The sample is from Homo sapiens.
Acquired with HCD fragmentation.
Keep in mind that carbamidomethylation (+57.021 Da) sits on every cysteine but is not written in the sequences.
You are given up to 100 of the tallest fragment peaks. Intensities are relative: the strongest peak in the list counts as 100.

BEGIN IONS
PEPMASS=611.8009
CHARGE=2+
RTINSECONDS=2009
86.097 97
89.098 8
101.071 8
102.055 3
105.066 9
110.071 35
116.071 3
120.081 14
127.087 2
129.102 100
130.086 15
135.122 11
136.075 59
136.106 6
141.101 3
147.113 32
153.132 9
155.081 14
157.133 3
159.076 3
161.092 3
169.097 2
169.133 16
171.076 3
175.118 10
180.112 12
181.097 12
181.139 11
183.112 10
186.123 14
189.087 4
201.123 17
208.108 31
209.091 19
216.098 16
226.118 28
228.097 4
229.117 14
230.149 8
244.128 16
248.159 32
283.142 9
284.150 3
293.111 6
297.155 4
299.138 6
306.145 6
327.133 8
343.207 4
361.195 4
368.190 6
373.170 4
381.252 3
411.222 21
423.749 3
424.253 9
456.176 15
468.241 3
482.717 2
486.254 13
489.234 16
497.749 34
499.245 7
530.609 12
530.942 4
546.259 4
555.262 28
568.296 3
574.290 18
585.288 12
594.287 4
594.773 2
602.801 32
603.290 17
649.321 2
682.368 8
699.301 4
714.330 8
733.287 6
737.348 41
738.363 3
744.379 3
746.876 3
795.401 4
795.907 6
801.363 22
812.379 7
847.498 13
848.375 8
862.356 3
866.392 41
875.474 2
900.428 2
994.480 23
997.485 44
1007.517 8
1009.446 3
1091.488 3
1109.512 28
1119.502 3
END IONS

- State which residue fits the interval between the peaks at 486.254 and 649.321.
  A difference of 163.067 is observed; it matches tyrosine (Y), residue mass 163.063.

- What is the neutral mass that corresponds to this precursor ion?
  1221.587 Da [(m/z − 1.00728) × 2].

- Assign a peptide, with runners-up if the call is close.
  IDKEYYYTK
ID confidence: high, 99%
Runners-up: n/a

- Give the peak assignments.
  - y1-H2O, 129.102
- imm L/I, 86.097
- imm Y, 136.075
- y5, 737.348
- y6, 866.392
- y7++, 497.749
- y2, 248.159
- y1, 147.113
- parent-H2O++, 602.801
- y8++, 555.262
- y8, 1109.512
- y7, 994.480
- y3, 411.222
- y4, 574.290
- a2, 201.123
- parent-NH3++, 603.290
- DK internal, 244.128
- y7-NH3++, 489.234
- y1-NH3, 130.086
- EYY internal, 456.176
- b2, 229.117
- b4, 486.254
- y6-H2O, 848.375
- YY internal, 327.133
- y2-H2O, 230.149
- b6, 812.379
- YY-CO internal, 299.138
- EY internal, 293.111
- y8-H2O++, 546.259
- DKE internal, 373.170
- imm E, 102.055
- b4-H2O, 468.241
- b5, 649.321

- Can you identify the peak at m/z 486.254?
  It is b4 at m/z 486.254: the first 4 residues (IDKE), charge 1+.

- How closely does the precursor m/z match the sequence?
  Compared with the calculated m/z (611.8032), the error amounts to -3.7 ppm.

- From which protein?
  COP9 signalosome complex subunit 6 (COPS6, Q7L5N1), residues 100 to 108.

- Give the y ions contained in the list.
  y1, y2, y3, y4, y5, y6, y7 and y8.